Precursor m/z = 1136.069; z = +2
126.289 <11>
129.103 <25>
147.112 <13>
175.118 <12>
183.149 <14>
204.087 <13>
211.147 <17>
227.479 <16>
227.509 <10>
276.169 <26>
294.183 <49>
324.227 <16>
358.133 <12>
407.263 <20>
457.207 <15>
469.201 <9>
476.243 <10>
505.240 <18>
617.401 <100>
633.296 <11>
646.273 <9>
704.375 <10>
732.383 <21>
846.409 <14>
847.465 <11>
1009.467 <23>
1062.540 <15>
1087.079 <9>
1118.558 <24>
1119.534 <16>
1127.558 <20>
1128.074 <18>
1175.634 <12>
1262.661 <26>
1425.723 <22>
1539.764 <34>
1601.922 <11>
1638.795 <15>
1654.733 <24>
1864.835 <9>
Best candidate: FKNDQVNYSLNTDDPLIFK - 99%
Calculated mass: 2270.1219 Da | Explained intensity: 64% | Bonds covered: 13 of 18 | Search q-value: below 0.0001 | Protein match: Adenosine deaminase (ADA, P56658) | Position in protein: 283-301 | Protein's organism: Bos taurus | Observed mass: 2270.123 Da | Order taken from the database: F1-K2, N3-D4, N11-T12, P15-L16
Fragment annotation: y1 147.112, y2 294.183, y3 407.263, y5 617.401, y7 847.465, y9 1062.540, y10 1175.634, y11 1262.661, y12 1425.723, y13 1539.764, b2 276.169, b4 505.240, b5 633.296, b7 846.409, b8 1009.467, b14 1654.733, y1-H2O 129.103, p-NH3++ 1127.558, internal PLI 324.227, internal NDQ 358.133

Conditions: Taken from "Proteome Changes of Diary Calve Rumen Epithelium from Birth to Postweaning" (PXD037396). The analysed material came from Bos taurus. Sample details: strain: Holstein; material: rumen epithelium. Digestion of the proteins employed trypsin. Instrument: Q Exactive HF, HCD.